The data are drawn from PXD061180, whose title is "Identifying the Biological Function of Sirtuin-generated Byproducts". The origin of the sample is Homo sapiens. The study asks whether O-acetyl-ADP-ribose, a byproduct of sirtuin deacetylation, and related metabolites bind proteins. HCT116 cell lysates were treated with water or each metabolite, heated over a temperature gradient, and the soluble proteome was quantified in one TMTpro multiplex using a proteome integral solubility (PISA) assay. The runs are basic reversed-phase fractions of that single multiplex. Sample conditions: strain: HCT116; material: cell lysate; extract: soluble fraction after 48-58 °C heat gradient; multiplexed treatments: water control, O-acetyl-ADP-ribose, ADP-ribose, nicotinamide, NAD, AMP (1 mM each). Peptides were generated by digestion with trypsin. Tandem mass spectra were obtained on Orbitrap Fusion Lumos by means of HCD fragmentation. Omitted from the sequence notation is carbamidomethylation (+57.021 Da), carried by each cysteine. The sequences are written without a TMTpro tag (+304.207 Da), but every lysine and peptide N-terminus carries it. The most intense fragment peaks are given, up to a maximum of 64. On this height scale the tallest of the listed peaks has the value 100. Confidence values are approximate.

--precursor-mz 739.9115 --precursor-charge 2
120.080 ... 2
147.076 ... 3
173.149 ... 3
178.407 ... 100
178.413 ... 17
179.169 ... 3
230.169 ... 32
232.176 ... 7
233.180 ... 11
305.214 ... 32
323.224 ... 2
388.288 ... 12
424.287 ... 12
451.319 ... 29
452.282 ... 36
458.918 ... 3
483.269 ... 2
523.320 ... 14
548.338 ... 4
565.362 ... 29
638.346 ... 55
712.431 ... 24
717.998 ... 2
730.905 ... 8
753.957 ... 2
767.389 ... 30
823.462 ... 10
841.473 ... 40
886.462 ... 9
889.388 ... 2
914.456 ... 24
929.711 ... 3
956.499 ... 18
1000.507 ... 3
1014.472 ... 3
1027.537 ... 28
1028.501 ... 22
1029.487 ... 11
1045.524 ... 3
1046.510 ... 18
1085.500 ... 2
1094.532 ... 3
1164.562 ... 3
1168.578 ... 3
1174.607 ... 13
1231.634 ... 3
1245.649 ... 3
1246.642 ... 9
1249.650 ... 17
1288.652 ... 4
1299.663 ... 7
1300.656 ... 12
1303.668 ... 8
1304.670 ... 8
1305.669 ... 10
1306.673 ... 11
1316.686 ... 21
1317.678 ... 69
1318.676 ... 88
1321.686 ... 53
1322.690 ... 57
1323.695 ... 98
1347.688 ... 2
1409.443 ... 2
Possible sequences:
- FADEFNK (confidence 0.99)
PTMs: only the fixed ones; Calculated mass: 1477.8062 Da; Protein's organism: Homo sapiens; Order not fixed by the main ion series: none
Peak identities: {"451.319": "y1", "565.362": "y2", "712.431": "y3", "841.473": "y4", "956.499": "y5", "1027.537": "y6", "452.282": "b1", "523.320": "b2", "638.346": "b3", "767.389": "b4", "914.456": "b5", "1028.501": "b6", "548.338": "y2-NH3", "823.462": "y4-H2O", "424.287": "a1", "886.462": "a5", "1000.507": "a6", "730.905": "precursor-H2O++", "120.080": "Imm-F", "305.214": "tag ion"}